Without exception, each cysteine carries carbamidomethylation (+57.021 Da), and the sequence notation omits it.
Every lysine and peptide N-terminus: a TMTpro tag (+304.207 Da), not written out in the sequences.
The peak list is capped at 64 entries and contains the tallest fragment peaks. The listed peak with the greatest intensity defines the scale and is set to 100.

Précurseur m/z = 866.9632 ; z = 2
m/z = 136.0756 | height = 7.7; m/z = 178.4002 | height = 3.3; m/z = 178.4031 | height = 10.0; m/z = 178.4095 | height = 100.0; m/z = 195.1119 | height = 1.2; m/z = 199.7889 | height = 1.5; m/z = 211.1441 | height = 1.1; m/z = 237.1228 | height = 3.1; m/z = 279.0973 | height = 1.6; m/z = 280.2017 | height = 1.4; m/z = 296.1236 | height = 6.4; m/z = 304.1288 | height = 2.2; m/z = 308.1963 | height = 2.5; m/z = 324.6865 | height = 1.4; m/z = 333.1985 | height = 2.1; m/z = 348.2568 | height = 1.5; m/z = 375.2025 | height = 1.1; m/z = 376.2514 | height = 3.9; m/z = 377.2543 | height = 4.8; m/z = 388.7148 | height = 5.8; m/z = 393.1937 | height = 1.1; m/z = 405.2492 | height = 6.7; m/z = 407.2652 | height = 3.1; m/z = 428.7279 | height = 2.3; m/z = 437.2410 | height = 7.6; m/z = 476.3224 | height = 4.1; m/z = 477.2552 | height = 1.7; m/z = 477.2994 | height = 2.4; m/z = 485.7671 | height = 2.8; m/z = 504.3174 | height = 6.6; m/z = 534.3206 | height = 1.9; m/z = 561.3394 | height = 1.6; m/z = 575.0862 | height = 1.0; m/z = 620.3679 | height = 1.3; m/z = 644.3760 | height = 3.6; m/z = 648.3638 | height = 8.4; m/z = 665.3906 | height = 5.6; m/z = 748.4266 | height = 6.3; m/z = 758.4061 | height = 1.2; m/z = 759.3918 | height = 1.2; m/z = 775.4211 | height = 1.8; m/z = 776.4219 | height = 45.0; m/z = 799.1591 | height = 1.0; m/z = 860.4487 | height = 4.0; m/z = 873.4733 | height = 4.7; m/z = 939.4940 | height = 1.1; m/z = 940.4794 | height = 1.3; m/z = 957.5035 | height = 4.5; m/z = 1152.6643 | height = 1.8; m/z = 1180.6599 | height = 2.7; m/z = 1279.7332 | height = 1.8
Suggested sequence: ATGNQPPPLVGTYN (confidence 99%)
PTMs: only the fixed ones; Precursor error: +0.1 ppm; Explained intensity: 43%; Cleavages seen: 9 of 13; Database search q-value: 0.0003; Taxon: Homo sapiens; Precursor neutral mass: 1731.912 Da; Residues whose order the peaks leave open: P7-L9, G11-T12, Y13-N14
Annotation:
immonium Y: 136.0756
y(2)-17: 279.0973
y(2): 296.1236
PPL internal: 308.1963
a(1): 348.2568
b(1): 376.2514
PPPL internal: 405.2492
PPLV internal: 407.2652
b(2): 477.2994
PPPLV internal: 504.3174
b(3): 534.3206
PPPLVG internal: 561.3394
a(4): 620.3679
b(4): 648.3638
a(5): 748.4266
b(5)-18: 758.4061
b(5)-17: 759.3918
b(5): 776.4219
y(8): 860.4487
b(6): 873.4733
y(9)-18: 939.4940
y(9)-17: 940.4794
y(9): 957.5035
a(9): 1152.6643
b(9): 1180.6599
b(10): 1279.7332

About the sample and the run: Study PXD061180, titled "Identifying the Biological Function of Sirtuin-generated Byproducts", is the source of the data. The analysed material came from Homo sapiens. Experimental condition: strain: HCT116; material: cell lysate; extract: soluble fraction after 48-58 °C heat gradient; multiplexed treatments: water control, O-acetyl-ADP-ribose, ADP-ribose, nicotinamide, NAD, AMP (1 mM each). The sample was digested using trypsin. These are HCD spectra acquired on Orbitrap Fusion Lumos.